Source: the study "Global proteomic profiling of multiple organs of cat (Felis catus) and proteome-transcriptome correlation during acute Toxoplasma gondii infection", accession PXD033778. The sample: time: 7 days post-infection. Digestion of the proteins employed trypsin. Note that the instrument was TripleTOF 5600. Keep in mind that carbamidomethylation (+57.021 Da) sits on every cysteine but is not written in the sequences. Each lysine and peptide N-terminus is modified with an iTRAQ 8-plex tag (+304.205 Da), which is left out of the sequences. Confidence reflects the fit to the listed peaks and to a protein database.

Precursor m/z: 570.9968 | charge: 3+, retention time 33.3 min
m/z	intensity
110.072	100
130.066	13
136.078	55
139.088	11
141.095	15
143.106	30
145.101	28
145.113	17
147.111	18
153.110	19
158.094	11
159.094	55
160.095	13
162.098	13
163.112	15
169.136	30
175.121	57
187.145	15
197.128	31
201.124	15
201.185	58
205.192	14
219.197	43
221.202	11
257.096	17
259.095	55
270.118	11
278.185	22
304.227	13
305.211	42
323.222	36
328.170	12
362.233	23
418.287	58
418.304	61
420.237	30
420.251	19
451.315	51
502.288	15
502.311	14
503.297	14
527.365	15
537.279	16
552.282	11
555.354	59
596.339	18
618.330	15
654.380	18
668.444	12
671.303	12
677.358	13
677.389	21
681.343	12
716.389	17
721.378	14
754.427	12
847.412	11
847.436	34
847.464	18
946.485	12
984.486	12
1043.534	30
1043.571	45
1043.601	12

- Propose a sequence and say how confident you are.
  * LHIPVMVDEVVR - 99%

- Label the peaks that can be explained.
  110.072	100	H immonium
130.066	13	unknown
136.078	55	unknown
139.088	11	unknown
141.095	15	unknown
143.106	30	unknown
145.101	28	unknown
145.113	17	unknown
147.111	18	unknown
153.110	19	unknown
158.094	11	y1-NH3
159.094	55	unknown
160.095	13	unknown
162.098	13	unknown
163.112	15	unknown
169.136	30	unknown
175.121	57	y1
187.145	15	unknown
197.128	31	unknown
201.124	15	unknown
201.185	58	unknown
205.192	14	unknown
219.197	43	unknown
221.202	11	unknown
257.096	17	unknown
259.095	55	unknown
270.118	11	unknown
278.185	22	b2^2
304.227	13	unknown
305.211	42	unknown
323.222	36	unknown
328.170	12	int PVM
362.233	23	unknown
418.287	58	unknown
418.304	61	b1
420.237	30	unknown
420.251	19	unknown
451.315	51	unknown
502.288	15	unknown
502.311	14	y4
503.297	14	unknown
527.365	15	a2
537.279	16	unknown
552.282	11	unknown
555.354	59	b2
596.339	18	b8-H2O^2
618.330	15	unknown
654.380	18	unknown
668.444	12	b3
671.303	12	unknown
677.358	13	unknown
677.389	21	unknown
681.343	12	unknown
716.389	17	y6
721.378	14	unknown
754.427	12	unknown
847.412	11	unknown
847.436	34	y7
847.464	18	unknown
946.485	12	y8
984.486	12	unknown
1043.534	30	unknown
1043.571	45	y9
1043.601	12	unknown

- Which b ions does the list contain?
  b1, b2 and b3.

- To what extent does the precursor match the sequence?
  Theoretical m/z 571.0008; mass error -7.0 ppm.

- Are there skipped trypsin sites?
  The peptide contains none.

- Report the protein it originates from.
  Methyltransferase like 15 (METTL15, A0ABI7YB83), residues 71 to 82.